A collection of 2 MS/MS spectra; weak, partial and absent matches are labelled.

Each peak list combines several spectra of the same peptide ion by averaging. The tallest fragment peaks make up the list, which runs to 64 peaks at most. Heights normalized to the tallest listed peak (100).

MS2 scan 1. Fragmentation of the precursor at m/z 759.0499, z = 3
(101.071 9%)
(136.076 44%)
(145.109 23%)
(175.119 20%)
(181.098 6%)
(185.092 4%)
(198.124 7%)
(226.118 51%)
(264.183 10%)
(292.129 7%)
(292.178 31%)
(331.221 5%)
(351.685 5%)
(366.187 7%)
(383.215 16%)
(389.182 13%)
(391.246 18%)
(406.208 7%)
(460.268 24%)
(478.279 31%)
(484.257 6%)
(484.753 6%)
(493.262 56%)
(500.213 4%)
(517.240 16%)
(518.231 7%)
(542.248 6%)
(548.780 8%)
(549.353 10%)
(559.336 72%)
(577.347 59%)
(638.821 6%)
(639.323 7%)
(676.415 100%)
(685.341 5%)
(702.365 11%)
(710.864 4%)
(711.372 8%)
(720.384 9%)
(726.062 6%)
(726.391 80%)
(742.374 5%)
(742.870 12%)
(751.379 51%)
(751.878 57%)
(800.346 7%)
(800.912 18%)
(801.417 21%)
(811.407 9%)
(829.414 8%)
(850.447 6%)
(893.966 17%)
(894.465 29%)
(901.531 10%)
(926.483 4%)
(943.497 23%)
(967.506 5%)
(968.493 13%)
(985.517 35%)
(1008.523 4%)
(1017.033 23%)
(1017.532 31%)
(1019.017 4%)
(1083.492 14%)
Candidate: (itraq4)-FVSVVPQYQPSVSSAGS(ph)RR
Probability: 55%
Alternatives: (itraq4)-FVSVVPQYQPSVSS(ph)AGSRR, 20%; (itraq4)-FVSVVPQYQPSVS(ph)SAGSRR, 20%
The doubt is over which residue is modified.
Protein match: Raftlin (Rftn1, Q6A0D4) | Protein's organism: Mus musculus
Assignments, assuming the first:
175.119 → y1
331.221 → y2
800.346 → y7
1083.492 → y10
542.248 → y10(2+)
292.178 → b1
391.246 → b2
478.279 → b3
577.347 → b4
676.415 → b5
901.531 → b7
702.365 → y7-H3PO4
351.685 → y7-H3PO4(2+)
985.517 → y10-H3PO4
493.262 → y10-H3PO4(2+)
638.821 → y12-H3PO4(2+)
751.379 → y14-H3PO4(2+)
800.912 → y15-H3PO4(2+)
850.447 → y16-H3PO4(2+)
893.966 → y17-H3PO4(2+)
943.497 → y18-H3PO4(2+)
460.268 → b3-H2O
559.336 → b4-H2O
264.183 → a1
549.353 → a4
726.391 → precursor-H3PO4(3+)
185.092 → int(PS)
198.124 → int(PQ-CO)
226.118 → int(PQ)
292.129 → int(QY)
389.182 → int(PQY)
517.240 → int(PQYQ)
101.071 → immonium Q
136.076 → immonium Y
145.109 → tag ion
639.323 → y12-H3PO4(2+) M+1
751.878 → y14-H3PO4(2+) M+1
801.417 → y15-H3PO4(2+) M+1
894.465 → y17-H3PO4(2+) M+1

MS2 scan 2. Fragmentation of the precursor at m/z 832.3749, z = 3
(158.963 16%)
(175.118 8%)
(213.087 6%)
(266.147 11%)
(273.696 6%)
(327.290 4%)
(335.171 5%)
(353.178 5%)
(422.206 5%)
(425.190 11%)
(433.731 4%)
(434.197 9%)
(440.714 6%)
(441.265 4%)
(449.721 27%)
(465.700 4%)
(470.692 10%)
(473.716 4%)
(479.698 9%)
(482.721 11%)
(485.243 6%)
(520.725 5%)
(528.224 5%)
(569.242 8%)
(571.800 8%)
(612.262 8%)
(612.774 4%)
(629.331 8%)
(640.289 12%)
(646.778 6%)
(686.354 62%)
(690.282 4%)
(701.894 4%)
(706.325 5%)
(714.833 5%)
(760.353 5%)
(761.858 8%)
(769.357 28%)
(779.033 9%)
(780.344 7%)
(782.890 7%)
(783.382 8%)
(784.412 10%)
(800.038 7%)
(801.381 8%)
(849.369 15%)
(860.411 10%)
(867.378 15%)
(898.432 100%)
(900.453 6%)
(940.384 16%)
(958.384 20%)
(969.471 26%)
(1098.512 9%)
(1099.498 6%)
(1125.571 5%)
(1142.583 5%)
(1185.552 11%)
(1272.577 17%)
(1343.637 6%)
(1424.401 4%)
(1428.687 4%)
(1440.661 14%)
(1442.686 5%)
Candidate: (itraq4)-RAS(ph)TASC(cam)PPASSEAPDGPTNAAR
Probability: 70%
Alternatives: (itraq4)-RAST(ph)ASC(cam)PPASSEAPDGPTNAAR, 25%
The doubt is over which residue is modified.
Protein match: Membrane-associated phosphatidylinositol transfer protein 1 (Pitpnm1, O35954) | Protein's organism: Mus musculus
Assignments, assuming the first:
175.118 → y1
629.331 → y6
686.354 → y7
801.381 → y8
898.432 → y9
449.721 → y9(2+)
969.471 → y10
485.243 → y10(2+)
1098.512 → y11
1185.552 → y12
1272.577 → y13
1440.661 → y15
769.357 → y16(2+)
849.369 → y17(2+)
640.289 → b4
958.384 → b7
479.698 → b7(2+)
528.224 → b8(2+)
612.262 → b10(2+)
335.171 → y7-NH3(2+)
440.714 → y9-H2O(2+)
760.353 → y16-H2O(2+)
441.265 → b3-H3PO4
780.344 → b6-H2O
860.411 → b7-H3PO4
940.384 → b7-H2O
470.692 → b7-H2O(2+)
646.778 → b11-H2O(2+)
714.833 → b13-H3PO4(2+)
213.087 → int(PD)
266.147 → int(PPA)
353.178 → int(PPAS)
612.774 → b10(2+) M+1
1099.498 → y11 M+1

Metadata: The sample is from Mus musculus. Precursors were fragmented using HCD.